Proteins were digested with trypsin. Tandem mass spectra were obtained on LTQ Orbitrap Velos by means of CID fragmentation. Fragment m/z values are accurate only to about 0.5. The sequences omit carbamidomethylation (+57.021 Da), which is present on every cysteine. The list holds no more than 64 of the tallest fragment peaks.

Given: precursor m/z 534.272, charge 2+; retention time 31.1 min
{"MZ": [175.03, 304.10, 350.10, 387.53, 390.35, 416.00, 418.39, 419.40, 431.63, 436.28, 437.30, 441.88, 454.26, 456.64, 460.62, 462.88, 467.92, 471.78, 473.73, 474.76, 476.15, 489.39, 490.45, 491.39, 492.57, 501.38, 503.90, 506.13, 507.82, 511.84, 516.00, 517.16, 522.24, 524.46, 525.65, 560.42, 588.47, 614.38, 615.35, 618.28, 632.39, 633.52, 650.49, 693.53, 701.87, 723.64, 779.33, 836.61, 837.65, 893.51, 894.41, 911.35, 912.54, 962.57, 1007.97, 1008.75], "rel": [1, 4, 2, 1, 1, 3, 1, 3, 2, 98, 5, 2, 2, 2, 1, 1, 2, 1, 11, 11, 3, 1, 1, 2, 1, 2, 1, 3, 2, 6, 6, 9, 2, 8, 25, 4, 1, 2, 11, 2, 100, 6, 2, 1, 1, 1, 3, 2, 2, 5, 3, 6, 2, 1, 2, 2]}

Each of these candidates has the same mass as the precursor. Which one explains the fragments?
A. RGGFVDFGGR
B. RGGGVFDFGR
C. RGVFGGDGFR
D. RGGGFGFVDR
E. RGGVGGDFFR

RGGFVDFGGR, labeled A.

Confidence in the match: 0.99
Assignments: 436.28 -> y4, 911.35 -> y9, 517.16 -> b5, 632.39 -> b6, 615.35 -> b6-NH3, 437.30 -> y4+i, 633.52 -> b6+i, 912.54 -> y9+i